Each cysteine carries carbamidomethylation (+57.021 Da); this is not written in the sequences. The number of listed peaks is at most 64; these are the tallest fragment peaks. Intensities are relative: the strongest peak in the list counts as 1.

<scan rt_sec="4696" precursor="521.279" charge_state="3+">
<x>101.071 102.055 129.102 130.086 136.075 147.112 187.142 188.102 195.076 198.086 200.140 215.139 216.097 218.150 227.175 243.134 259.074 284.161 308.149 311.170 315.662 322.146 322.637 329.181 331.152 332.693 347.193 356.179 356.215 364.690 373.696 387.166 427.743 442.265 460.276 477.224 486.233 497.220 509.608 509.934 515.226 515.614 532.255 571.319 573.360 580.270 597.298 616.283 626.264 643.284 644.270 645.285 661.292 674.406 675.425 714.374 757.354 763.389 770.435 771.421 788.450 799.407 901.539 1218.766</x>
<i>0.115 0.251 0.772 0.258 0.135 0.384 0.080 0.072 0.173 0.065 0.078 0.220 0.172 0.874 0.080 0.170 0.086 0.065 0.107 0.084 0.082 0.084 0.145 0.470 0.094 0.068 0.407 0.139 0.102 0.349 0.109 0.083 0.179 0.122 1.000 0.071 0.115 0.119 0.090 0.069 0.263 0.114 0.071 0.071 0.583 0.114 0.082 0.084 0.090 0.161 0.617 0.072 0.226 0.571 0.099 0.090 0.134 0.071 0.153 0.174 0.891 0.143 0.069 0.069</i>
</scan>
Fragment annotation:
147.112	y1
218.150	y2
347.193	y3
460.276	y4
573.360	y5
674.406	y6
788.450	y7
901.539	y8
532.255	b4
661.292	b5
331.152	b5 2+
129.102	y1-H2O
130.086	y1-NH3
200.140	y2-H2O
329.181	y3-H2O
442.265	y4-H2O
770.435	y7-H2O
771.421	y7-NH3
259.074	b2-NH3
387.166	b3-NH3
515.226	b4-NH3
597.298	b5-CH4SO
643.284	b5-H2O
644.270	b5-NH3
322.146	b5-H2O 2+
322.637	b5-NH3 2+
757.354	b6-NH3
486.233	b8-H2O 2+
101.071	a1
187.142	int. TL-CO
188.102	int. NT-CO
198.086	int. NT-H2O
215.139	int. TL
216.097	int. NT
227.175	int. LL
243.134	int. EI
356.215	int. LLE
102.055	imm E
Candidate sequences:
- QM(+15.99)KQEINTLLEAK [0.99]
Mods: oxidation on M2
Calculated monoisotopic mass: 1560.8181 Da
Source protein: Rho-associated protein kinase 1 (ROCK1, Q13464)
Residues: 806-818
Protein's organism: Homo sapiens
Neutral mass: 1560.815 Da
Residues whose order the peaks leave open: Q1-Q4

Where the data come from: The sample was obtained from Homo sapiens. The digest was prepared with trypsin. Fragmented by HCD.